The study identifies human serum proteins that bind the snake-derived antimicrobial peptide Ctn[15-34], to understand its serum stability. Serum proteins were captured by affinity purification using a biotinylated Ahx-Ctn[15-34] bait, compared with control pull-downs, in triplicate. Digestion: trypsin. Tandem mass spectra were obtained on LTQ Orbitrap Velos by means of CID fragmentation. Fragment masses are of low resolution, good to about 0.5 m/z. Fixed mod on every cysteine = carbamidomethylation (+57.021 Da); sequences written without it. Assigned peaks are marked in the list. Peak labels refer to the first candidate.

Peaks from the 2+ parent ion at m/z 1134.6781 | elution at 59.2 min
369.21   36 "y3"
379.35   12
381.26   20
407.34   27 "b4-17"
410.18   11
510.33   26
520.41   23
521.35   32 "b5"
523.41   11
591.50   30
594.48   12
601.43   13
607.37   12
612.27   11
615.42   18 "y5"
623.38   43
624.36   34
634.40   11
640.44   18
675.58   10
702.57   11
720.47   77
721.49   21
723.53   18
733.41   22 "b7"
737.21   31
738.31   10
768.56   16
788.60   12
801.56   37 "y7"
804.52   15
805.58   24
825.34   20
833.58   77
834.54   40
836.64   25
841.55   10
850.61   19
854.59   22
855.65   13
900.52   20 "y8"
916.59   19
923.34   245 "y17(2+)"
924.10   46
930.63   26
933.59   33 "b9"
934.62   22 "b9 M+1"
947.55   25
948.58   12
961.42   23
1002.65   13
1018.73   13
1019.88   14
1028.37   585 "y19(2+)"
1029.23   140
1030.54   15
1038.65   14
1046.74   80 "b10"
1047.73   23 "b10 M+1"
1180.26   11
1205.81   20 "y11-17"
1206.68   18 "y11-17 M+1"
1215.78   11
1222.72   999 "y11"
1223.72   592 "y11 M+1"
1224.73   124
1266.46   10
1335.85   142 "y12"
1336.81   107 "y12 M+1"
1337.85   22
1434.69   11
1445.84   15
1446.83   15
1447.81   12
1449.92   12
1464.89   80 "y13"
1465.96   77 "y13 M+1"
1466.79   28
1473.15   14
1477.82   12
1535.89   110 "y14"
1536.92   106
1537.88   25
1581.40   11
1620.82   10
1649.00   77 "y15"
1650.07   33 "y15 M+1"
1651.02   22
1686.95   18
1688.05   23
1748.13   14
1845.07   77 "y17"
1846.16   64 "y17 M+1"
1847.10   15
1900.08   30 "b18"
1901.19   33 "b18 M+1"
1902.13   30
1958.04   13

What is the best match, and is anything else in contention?
1) NVPLPVIAELPPKVSVFVPPR [0.99]

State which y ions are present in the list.
y3, y5, y7, y8, y11, y12, y13, y14, y15, y17 and y19.

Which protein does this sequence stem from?
Immunoglobulin heavy constant mu (IGHM, P01871), residues 100 to 120; it is shared, with other genes numbering 1.

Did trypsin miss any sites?
The number of missed sites is 1: after K13.

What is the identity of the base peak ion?
The peak at m/z 1222.72 is assigned to y11, which represents the last 11 residues (PPKVSVFVPPR), charge 1+.